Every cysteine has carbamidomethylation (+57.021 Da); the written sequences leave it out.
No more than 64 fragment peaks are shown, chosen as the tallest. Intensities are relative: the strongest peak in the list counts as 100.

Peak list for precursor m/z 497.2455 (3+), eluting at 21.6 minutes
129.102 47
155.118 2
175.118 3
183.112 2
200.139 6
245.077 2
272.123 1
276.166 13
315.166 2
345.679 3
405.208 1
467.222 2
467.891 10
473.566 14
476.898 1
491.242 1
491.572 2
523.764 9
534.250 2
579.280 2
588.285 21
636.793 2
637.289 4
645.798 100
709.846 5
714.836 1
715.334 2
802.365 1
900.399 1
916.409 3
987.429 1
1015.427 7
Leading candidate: AKDELNEREETR
Confidence: very high
Runners-up: -
Modified residues: none; Theoretical neutral mass: 1488.7168 Da; Precursor mass error: -1.5 ppm; Share of listed intensity explained: 73%; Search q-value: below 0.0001; Source protein: Retinaldehyde-binding protein 1 (RLBP1, P12271); Protein's organism: Homo sapiens; Residues whose order the peaks leave open: N6-E7
Explained peaks:
ion	m/z
y1	175.118
b2-NH3	183.112
b2	200.139
int. DE	245.077
y2	276.166
b3	315.166
y5++	345.679
y3	405.208
y7++	467.222
y11+++	473.566
parent-H2O+++	491.242
parent-NH3+++	491.572
y8++	523.764
y4	534.250
y9-H2O++	579.280
y9++	588.285
y10-H2O++	636.793
y10-NH3++	637.289
y10++	645.798
y11++	709.846
y6-NH3	802.365
y7-NH3	916.409

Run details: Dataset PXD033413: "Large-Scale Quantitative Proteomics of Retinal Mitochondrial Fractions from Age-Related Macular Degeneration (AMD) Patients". Organism(s): Homo sapiens. Proteins were proteolysed with trypsin. MS used: Orbitrap Fusion Lumos.